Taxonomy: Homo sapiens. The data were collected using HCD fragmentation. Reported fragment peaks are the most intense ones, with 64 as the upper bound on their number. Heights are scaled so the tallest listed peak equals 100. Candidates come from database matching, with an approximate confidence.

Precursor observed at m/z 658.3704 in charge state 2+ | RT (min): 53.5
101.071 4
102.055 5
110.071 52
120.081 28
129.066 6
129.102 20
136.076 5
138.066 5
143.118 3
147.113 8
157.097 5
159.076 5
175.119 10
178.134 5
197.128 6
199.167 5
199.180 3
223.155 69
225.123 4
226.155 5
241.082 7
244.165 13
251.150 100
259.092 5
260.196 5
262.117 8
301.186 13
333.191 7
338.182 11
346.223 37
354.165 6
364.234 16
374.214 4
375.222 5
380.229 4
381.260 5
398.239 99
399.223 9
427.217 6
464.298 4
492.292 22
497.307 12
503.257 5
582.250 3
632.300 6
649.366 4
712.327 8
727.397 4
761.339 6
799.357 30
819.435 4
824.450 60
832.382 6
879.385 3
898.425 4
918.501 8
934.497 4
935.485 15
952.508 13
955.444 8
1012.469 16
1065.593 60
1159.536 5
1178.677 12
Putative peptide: HLLQPTEVPGPK
Assignment confidence: 99%
Chemical formula: C60H98N16O17
Theoretical neutral mass: 1314.7296 Da
Intensity explained: 73%
Cleavages seen: 10 of 11
Protein match: Cysteine-rich tail protein 1 (CYSRT1, A8MQ03)
Residues: 56-67
Species: Homo sapiens
Measured neutral mass: 1314.726 Da
Order not fixed by the main ion series: T6-E7
Identified fragments: 251.150 b2 | 398.239 y4 | 223.155 a2 | 824.450 y8 | 1065.593 y10 | 110.071 immonium H | 346.223 b3-H2O | 492.292 b4 | 129.102 y1-H2O | 364.234 b3 | 935.485 y9-NH3 | 952.508 y9 | 301.186 y3 | 244.165 y2 | 1178.677 y11 | 497.307 y5 | 147.113 y1 | 918.501 b8 | 197.128 internal VP | 427.217 internal PTEV | 226.155 y2-H2O | 102.055 immonium E | 934.497 y9-H2O | 649.366 parent-H2O 2+ | 727.397 y7 | 380.229 y4-H2O | 101.071 immonium Q | 819.435 b7 | 464.298 a4